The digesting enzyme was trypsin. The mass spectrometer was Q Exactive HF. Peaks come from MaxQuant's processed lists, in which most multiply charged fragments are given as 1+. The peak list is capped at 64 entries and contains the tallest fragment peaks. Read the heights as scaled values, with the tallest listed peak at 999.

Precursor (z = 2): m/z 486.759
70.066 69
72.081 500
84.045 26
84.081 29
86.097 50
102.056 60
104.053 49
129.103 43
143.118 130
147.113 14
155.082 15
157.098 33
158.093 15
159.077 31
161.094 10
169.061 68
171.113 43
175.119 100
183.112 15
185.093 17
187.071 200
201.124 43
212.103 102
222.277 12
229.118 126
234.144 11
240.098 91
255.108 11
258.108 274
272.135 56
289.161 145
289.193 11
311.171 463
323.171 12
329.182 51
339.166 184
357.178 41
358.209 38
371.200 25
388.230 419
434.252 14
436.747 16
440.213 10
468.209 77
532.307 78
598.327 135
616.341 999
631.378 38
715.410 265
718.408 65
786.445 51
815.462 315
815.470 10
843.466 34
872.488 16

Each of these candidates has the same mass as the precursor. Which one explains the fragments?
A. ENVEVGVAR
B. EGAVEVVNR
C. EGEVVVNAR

Option B. Count of matched b and y ions: 2 for A, 11 for B and 4 for C.

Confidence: very high, 99%
What each peak is:
175.119	y1
289.161	y2
388.230	y3
616.341	y5
715.410	y6
358.209	y6^2
786.445	y7
843.466	y8
187.071	b2
258.108	b3
357.178	b4
158.093	y1-NH3
272.135	y2-NH3
371.200	y3-NH3
598.327	y5-H2O
169.061	b2-H2O
240.098	b3-H2O
339.166	b4-H2O
468.209	b5-H2O
102.056	a1
159.077	a2
329.182	a4
143.118	internal-AV-CO
171.113	internal-AV
201.124	internal-VE-CO
229.118	internal-VE
72.081	V immonium
84.045	E-H2O immonium